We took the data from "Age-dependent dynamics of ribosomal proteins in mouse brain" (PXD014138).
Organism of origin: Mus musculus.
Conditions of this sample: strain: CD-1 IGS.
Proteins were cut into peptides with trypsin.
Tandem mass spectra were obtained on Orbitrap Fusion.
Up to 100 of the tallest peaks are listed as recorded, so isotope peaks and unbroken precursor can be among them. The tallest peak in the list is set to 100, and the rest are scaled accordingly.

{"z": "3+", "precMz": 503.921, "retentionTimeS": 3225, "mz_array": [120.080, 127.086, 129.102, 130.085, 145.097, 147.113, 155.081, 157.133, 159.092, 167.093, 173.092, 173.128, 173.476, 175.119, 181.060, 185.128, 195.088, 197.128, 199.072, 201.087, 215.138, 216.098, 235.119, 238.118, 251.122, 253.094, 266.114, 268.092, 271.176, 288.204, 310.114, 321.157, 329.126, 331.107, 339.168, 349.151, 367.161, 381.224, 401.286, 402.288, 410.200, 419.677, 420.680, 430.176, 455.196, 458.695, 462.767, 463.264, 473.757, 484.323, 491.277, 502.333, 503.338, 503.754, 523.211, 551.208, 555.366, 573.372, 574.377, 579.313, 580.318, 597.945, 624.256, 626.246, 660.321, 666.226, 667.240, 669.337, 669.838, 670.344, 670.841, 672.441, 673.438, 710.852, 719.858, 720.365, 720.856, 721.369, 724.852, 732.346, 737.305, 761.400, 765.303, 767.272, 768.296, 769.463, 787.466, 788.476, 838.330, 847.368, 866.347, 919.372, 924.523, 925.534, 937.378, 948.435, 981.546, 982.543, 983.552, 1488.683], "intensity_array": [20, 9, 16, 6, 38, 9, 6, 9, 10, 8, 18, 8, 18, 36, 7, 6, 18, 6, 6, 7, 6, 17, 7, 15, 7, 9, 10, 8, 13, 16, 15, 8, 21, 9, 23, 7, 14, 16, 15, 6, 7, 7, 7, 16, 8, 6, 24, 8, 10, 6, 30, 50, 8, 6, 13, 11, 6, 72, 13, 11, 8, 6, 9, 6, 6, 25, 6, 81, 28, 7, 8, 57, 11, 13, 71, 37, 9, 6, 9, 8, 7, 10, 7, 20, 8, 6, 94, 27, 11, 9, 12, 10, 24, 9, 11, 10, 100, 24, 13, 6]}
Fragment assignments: a2+ = 145.097 | b2-H2O+ = 155.081 | GH-CO internal = 167.093 | b2+ = 173.092 | y1+ = 175.119 | TD[Dehydrated]-H2O internal = 181.060 | GH internal = 195.088 | TL-H2O internal = 197.128 | TD[Dehydrated] internal = 199.072 | TL internal = 215.138 | HD internal = 253.094 | y2-NH3+ = 271.176 | y2+ = 288.204 | GHD internal = 310.114 | y3+ = 401.286 | y3+ isotope = 402.288 | y8++ = 462.767 | y4-H2O+ = 484.323 | y9++ = 491.277 | y5-H2O+ = 555.366 | y5+ = 573.372 | y5+ isotope = 574.377 | y12++ = 669.337 | y12++ isotope = 669.838 | y12++ 2nd isotope = 670.344 | y12++ 3rd isotope = 670.841 | y6+ = 672.441 | y6+ isotope = 673.438 | y13-H2O++ = 710.852 | y13++ = 719.858 | y13++ isotope = 720.365 | y7-H2O+ = 769.463 | y7+ = 787.466 | y7+ isotope = 788.476 | b9-H2O+ = 919.372 | y8+ = 924.523 | y8+ isotope = 925.534 | b9+ = 937.378 | y9+ = 981.546 | y9+ isotope = 982.543 | y9+ 2nd isotope = 983.552
Candidate sequences:
#1 ATD[Dehydrated]C[Carbamidomethyl]VGHDVATLLR - high, 90%
Modifications: dehydration on D3 and carbamidomethylation on C4
Share of listed intensity explained: 61%
Species: Mus musculus
Order taken from the database: D3-V5, A10-T11